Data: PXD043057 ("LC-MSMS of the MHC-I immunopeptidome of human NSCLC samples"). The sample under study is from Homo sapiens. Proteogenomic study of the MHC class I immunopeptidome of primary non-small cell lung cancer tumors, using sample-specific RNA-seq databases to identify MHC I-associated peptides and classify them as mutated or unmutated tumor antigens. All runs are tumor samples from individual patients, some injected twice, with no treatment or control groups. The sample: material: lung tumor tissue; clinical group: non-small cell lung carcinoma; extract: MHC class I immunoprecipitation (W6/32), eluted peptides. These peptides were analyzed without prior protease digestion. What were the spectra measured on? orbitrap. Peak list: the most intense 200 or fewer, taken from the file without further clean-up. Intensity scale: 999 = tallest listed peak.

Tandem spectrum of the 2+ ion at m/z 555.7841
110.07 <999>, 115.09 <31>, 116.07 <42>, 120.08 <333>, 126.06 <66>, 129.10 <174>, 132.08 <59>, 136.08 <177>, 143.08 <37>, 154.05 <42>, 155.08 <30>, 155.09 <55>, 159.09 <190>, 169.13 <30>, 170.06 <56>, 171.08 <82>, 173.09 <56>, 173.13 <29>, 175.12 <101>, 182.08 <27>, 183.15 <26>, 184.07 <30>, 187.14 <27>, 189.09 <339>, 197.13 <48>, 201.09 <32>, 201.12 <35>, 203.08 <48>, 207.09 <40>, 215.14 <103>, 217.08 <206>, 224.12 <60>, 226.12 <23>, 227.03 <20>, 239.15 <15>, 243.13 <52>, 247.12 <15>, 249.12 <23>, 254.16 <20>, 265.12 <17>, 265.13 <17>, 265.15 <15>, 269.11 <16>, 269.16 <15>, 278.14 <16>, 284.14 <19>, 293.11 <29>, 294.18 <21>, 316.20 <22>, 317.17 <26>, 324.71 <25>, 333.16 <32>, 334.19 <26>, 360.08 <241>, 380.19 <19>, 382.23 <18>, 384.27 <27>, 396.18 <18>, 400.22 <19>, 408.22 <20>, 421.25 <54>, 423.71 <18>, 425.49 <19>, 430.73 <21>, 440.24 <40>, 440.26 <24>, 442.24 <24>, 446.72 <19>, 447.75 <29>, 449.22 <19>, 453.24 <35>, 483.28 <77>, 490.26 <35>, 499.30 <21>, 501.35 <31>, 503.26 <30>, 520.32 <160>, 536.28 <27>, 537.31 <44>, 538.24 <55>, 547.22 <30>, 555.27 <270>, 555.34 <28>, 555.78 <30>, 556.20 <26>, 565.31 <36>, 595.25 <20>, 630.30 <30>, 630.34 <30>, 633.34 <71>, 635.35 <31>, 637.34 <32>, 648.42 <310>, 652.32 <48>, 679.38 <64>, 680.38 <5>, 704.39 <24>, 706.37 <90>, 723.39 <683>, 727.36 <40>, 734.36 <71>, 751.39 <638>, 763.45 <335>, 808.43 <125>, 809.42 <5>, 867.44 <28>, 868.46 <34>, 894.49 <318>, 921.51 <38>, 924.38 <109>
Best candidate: SEMDKVRVF
Probability correct: 99%
Mods: none; Monoisotopic mass: 1109.5539 Da; From protein: Protein-arginine deiminase type-4 (PADI4, Q9UM07); Measured neutral mass: 1109.554 Da; Order not fixed by the main ion series: S1-E2, V8-F9
Peak labels: 120.08 is immonium F, 189.09 is a2, 217.08 is b2, 265.15 is y2, 316.20 is y5-NH3++, 324.71 is y5++, 382.23 is y6++, 384.27 is internal KVR, 421.25 is y3, 423.71 is b7++, 447.75 is y7++, 499.30 is internal DKVR, 503.26 is y8-H2O++, 520.32 is y4, 555.78 is precursor++, 648.42 is y5, 763.45 is y6, 894.49 is y7